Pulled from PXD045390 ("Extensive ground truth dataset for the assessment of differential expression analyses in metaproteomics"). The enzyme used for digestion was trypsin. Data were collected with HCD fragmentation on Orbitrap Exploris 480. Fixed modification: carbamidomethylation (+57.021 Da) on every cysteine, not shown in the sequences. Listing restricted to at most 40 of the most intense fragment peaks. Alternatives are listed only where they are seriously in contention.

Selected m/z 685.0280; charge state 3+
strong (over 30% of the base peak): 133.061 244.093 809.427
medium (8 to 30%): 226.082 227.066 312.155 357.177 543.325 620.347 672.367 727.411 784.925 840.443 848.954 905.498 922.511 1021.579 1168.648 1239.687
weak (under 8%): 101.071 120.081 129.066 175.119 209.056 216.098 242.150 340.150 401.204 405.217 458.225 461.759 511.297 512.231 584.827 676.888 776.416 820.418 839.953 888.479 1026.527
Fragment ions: 244.093 -> b2, 809.427 -> y7, 784.925 -> y14++, 922.511 -> y8, 543.325 -> y5, 848.954 -> y15++, 905.498 -> y16++, 840.443 -> y15-NH3++, 227.066 -> b2-NH3, 672.367 -> y6, 357.177 -> b3, 1021.579 -> y9, 1168.648 -> y10, 1239.687 -> y11, 727.411 -> y13++, 620.347 -> y11++, 226.082 -> b2-H2O, 242.150 -> internal-QL, 216.098 -> a2, 676.888 -> y12++, 584.827 -> y10++, 405.217 -> y7++, 175.119 -> y1, 401.204 -> internal-DTLA, 839.953 -> y15-H2O++, 120.081 -> imm F, 461.759 -> y8++, 458.225 -> internal-LQDT, 340.150 -> b3-NH3, 776.416 -> y14-NH3++, 101.071 -> imm Q, 511.297 -> y9++
Candidate sequences:
  DQLQDTLAFVLHEPSLAR | 99%
Calculated monoisotopic mass: 2052.0640 Da | Matched intensity: 86% | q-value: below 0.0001